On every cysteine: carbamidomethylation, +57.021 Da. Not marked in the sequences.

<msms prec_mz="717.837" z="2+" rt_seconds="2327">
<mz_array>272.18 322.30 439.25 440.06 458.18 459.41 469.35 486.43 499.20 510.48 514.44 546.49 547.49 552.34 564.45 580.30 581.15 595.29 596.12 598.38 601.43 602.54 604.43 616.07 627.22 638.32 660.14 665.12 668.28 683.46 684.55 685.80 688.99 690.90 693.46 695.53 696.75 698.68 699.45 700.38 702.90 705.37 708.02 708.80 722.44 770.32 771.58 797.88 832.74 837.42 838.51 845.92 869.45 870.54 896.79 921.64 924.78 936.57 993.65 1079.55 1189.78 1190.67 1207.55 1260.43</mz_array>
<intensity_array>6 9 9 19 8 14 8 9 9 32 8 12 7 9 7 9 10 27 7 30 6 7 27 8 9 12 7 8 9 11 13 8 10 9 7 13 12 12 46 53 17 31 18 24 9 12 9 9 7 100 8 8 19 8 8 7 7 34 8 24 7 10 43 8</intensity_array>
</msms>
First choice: VQQE[Methyl]VDPDGMFR
ID confidence: good
Other contenders: none close
Modifications: methylation on E4 | Residues whose order the peaks leave open: P7-D8, G9-M10, F11-R12
Peaks accounted for: y2 +FR (322.30), y4 +GM (510.48), y6 +PD (722.44), y7 +D (837.42), y8 +V (936.57), y9 +E[Methyl] (1079.55), y10 +Q (1207.55), y10^2+ (604.43), y11^2+ +Q (668.28), b4 (499.20), b5 +V (598.38), y6-NH3 (705.37), b5-H2O (580.30), p-H2O^2+ (708.80), y7 isotope (838.51)

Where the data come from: Species: Verticillium longisporum. The study compares the secreted proteins (exoproteome) of the vascular plant pathogen Verticillium longisporum grown in different media, including non-plant media, pectin-rich simulated xylem medium and xylem sap extracted from Brassica napus. Pre-grown mycelium was shifted into each medium for four days, and supernatant proteins were analysed by gel-based label-free LC-MS/MS. Sample conditions: strain: Vl43; material: culture supernatant (exoproteome); medium: simulated xylem medium; time: 4 days in test medium after 4 days pre-culture. The proteins were cleaved with trypsin. Instrument = LTQ Orbitrap Velos; fragmentation = CID. MS2 resolution: low (0.5 m/z tolerance).